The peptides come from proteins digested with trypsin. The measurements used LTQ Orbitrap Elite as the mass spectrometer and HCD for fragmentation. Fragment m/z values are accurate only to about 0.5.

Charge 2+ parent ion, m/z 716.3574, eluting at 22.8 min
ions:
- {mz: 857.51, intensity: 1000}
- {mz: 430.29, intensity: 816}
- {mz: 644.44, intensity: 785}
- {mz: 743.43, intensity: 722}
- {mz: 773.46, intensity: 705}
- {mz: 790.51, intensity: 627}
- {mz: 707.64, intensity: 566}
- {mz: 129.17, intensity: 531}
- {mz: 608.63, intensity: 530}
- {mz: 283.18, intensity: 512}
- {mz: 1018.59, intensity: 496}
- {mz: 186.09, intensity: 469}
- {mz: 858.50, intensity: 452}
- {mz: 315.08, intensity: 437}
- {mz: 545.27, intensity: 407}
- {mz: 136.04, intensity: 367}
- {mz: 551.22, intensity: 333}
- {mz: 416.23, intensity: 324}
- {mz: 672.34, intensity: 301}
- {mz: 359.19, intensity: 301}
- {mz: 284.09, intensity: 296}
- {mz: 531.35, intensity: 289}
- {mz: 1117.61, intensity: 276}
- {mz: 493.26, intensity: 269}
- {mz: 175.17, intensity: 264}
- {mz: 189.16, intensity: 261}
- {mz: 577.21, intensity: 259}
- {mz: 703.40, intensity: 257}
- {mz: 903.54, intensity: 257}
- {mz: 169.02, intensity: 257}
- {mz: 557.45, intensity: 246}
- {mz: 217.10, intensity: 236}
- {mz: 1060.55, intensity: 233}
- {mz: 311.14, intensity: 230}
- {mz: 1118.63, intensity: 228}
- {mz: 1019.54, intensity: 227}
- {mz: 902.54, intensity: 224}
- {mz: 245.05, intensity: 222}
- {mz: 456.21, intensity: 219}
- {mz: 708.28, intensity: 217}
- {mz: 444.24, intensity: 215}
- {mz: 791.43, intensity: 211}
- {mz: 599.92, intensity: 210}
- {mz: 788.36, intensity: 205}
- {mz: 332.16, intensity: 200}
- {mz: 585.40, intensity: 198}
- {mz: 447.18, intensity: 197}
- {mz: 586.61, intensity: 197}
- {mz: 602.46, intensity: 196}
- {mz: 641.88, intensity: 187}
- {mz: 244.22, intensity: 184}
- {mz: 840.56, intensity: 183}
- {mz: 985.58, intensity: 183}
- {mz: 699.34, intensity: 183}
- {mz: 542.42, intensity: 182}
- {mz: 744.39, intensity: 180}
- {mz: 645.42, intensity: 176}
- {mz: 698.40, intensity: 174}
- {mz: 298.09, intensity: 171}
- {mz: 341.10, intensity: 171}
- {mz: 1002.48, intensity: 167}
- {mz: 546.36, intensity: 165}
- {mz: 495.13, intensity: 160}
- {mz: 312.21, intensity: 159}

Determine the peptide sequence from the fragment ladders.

For precursor m/z 716.3574 and charge 2+: neutral mass 1430.700 Da.

y ladder from the C-terminus, baseline water + proton = 19.018:
y1 175.17: +156.15 = R
y3 359.19: +184.02 = a gap consistent with A + L/I, or P + S
y4 430.29: +71.10 = A
y5 545.27: +114.98 = D
y6 644.44: +99.17 = V
y7 743.43: +98.99 = V
y8 857.51: +114.08 = N
y9 985.58: +128.07 = K/Q
What remains between the final y ion and the whole peptide (MH+)? 446.13 = a stretch of undetermined residues

Take a proton (1.007) as the start and read the b series from the N-terminus:
b2 217.10: +216.09 = a gap consistent with C + L/I, or D + T, or E + S
b3 332.16: +115.06 = D
b4 447.18: +115.02 = D
b ion 788.36: +341.18 = a stretch of undetermined residues
b ion 1002.48: +214.12 = a gap consistent with D + V, or L/I + T

Result: (216.09 Da)DD(K/Q)NVVDA(184.02 Da)R, incomplete where a mass is shown.

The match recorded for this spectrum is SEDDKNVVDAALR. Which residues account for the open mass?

216.09 = SE (calculated 216.075)
184.02 = AL (calculated 184.121)
Its calculated mass is 1430.700 Da, and the precursor gives 1430.700.

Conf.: near certain
Interpreted peaks: y1 (175.17) | y3 (359.19) | y4 (430.29) | y5 (545.27) | y6 (644.44) | y7 (743.43) | y8 (857.51) | y9 (985.58) | y11++ (608.63) | b2 (217.10) | b3 (332.16) | b4 (447.18) | b7 (788.36) | b8++ (444.24) | b9 (1002.48) | a2 (189.16) | p-H2O++ (707.64) | y5 13C (546.36) | y6 13C (645.42) | y7 13C (744.39) | y8 13C (858.50)